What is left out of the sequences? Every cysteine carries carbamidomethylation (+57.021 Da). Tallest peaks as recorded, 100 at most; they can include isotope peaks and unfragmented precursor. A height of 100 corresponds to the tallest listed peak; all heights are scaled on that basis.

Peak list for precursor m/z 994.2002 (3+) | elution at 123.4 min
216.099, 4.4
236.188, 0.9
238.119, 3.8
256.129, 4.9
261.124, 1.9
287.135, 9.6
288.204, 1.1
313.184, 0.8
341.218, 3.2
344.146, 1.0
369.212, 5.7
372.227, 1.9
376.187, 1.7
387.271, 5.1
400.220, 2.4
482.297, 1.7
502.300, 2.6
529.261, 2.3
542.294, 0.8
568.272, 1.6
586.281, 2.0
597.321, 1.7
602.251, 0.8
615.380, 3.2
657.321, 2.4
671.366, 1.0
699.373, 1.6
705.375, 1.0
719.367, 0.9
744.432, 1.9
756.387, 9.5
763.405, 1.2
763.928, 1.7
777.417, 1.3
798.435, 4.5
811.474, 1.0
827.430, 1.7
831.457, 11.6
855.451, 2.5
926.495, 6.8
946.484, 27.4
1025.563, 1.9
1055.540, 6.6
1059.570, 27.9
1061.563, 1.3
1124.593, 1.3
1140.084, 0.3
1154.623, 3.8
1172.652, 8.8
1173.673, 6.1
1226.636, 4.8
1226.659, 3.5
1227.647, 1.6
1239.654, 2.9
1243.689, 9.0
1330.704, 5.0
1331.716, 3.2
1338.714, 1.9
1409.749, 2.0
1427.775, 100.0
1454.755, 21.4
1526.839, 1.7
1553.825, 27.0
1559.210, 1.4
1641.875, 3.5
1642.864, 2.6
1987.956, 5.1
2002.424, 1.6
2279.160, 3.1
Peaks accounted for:
288.204  y2
387.271  y3
502.300  y4
615.380  y5
744.432  y6
831.457  y7
946.484  y8
1059.570  y9
1172.652  y10
1243.689  y11
1330.704  y12
1427.775  y13
1526.839  y14
763.928  y14++
1641.875  y15
1226.659  y23++
216.099  b2
287.135  b3
400.220  b4
529.261  b5
586.281  b6
699.373  b7
798.435  b8
1226.636  b12
1454.755  b14
1553.825  b15
777.417  b15++
1409.749  y13-H2O
705.375  y13-H2O++
926.495  y17-H2O++
1338.714  y25-H2O++
568.272  b6-H2O
719.367  b14-NH3++
238.119  int(PSA-H2O)
256.129  int(PSA)
313.184  int(QAI)
344.146  int(DID)
369.212  int(PSAL)
482.297  int(PSALI)
597.321  int(PSALID)
1227.647  b12 M+1
1331.716  y12 M+1
Sequence: SQAIEGLVKANDIDVPSALIDSEIDVLR
Confidence: 99%
Theoretical neutral mass: 2979.5764 Da | Cleavages seen: 22 of 27 | Measured neutral mass: 2979.579 Da | Order not shown by the fragments: S1-Q2, K9-D12, L27-R28

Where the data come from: Sample source (organism): Salmonella enterica subsp. enterica serovar Typhimurium str. 14028S. Late-log cells lysed in 9.3 M urea; DTT reduction, iodoacetamide alkylation, LysC/trypsin digestion; nano-LC on PepMap C18 (50 cm, 180 min gradient) with Q Exactive Plus, data-dependent MS/MS, label-free quantification. Sample conditions: strain: 14028s (NCTC 12023); genotype: wild type; material: whole cell lysate; treatment: growth temperature 20 °C; medium: LB medium. Protein cleavage by trypsin.